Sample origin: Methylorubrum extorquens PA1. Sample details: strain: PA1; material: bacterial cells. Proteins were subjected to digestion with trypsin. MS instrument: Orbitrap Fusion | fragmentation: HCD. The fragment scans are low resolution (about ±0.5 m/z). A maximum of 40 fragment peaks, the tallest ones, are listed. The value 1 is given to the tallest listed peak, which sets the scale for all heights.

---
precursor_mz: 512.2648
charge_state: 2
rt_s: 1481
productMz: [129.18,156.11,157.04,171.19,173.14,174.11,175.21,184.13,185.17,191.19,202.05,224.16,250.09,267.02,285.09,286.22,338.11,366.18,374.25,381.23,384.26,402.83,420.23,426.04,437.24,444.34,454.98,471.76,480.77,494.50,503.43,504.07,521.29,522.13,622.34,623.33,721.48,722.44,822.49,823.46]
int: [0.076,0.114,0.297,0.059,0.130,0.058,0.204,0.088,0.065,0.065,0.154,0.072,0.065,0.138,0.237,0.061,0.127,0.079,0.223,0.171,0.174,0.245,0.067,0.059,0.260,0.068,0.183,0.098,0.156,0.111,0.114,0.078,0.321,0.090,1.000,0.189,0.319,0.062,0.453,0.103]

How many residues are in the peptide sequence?
Number of residues: 9.

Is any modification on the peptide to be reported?
Modified: yes (carbamidomethylation on the N-terminus).

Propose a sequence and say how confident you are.
  (cam)-GSTVTFAQR (85%)

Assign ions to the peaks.
622.34 y5 | 822.49 y7 | 521.29 y4 | 721.48 y6 | 402.83 y7-H2O²⁺ | 285.09 b3-H2O | 374.25 y3 | 175.21 y1 | 623.33 y5+i | 384.26 b4-H2O | 202.05 b2 | 823.46 y7+i | 522.13 y4+i | 184.13 b2-H2O | 722.44 y6+i